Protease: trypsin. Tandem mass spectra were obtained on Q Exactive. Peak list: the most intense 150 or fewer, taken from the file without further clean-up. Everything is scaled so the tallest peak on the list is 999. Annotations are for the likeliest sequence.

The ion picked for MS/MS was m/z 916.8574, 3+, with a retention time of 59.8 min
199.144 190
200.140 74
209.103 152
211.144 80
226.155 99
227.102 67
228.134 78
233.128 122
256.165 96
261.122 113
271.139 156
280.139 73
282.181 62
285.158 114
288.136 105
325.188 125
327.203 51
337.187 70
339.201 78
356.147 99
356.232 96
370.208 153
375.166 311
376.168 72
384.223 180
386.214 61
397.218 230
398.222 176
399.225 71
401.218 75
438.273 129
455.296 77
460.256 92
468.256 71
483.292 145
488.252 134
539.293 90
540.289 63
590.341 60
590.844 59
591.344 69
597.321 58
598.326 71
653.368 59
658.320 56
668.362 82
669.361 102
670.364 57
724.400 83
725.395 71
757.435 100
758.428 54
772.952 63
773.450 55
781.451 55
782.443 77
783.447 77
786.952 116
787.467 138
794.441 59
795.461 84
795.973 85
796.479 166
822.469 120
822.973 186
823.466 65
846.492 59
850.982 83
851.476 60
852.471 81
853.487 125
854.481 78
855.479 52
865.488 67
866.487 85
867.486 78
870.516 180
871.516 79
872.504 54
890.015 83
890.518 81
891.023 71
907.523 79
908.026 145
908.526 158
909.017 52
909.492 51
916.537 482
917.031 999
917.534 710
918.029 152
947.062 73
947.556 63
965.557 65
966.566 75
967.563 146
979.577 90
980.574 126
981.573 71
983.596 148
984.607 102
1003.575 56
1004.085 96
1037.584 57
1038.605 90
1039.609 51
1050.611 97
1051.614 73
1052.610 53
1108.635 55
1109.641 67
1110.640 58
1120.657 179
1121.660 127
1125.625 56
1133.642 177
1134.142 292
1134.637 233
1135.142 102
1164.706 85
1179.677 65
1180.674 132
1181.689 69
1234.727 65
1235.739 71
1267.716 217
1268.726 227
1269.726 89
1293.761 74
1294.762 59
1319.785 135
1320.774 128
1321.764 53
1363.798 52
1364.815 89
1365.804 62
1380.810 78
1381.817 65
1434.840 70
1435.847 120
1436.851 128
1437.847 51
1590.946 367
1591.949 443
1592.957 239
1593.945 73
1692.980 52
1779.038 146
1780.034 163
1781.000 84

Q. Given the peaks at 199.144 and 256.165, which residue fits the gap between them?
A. Delta = 57.021; match: glycine (G) (residue mass 57.021).

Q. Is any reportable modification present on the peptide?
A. No, none to report.

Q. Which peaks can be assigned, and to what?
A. 757.435 is y7 | 870.516 is y8 | 983.596 is y9 | 1120.657 is y10 | 1267.716 is y11 | 1380.810 is y12 | 1590.946 is y14 | 795.973 is y14^2 | 846.492 is y15^2 | 1779.038 is y16 | 890.015 is y16^2 | 1003.575 is y18^2 | 1133.642 is y20^2 | 199.144 is b2 | 256.165 is b3 | 370.208 is b4 | 483.292 is b5 | 853.487 is y8-NH3 | 966.566 is y9-NH3 | 1363.798 is y12-NH3 | 787.467 is y14-NH3^2 | 455.296 is a5 | 271.139 is internal-VGN | 285.158 is internal-GNL | 325.188 is internal-NLP | 375.166 is internal-PYN | 384.223 is internal-VGNL | 399.225 is internal-ISTP | 488.252 is internal-NLPY | 376.168 is internal-PYN 13C | 871.516 is y8 13C | 890.518 is y16^2 13C | 891.023 is y16^2 13C2 | 984.607 is y9 13C | 1004.085 is y18^2 13C | 1121.660 is y10 13C | 1134.142 is y20^2 13C | 1134.637 is y20^2 13C2 | 1135.142 is y20^2 13C3 | 1268.726 is y11 13C | 1269.726 is y11 13C2 | 1381.817 is y12 13C | 1591.949 is y14 13C | 1592.957 is y14 13C2 | 1780.034 is y16 13C

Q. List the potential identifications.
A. VVGNLPYNISTPLIFHLLNNAGIIR
Match confidence: confident, 99%
Alternative assignments: n/a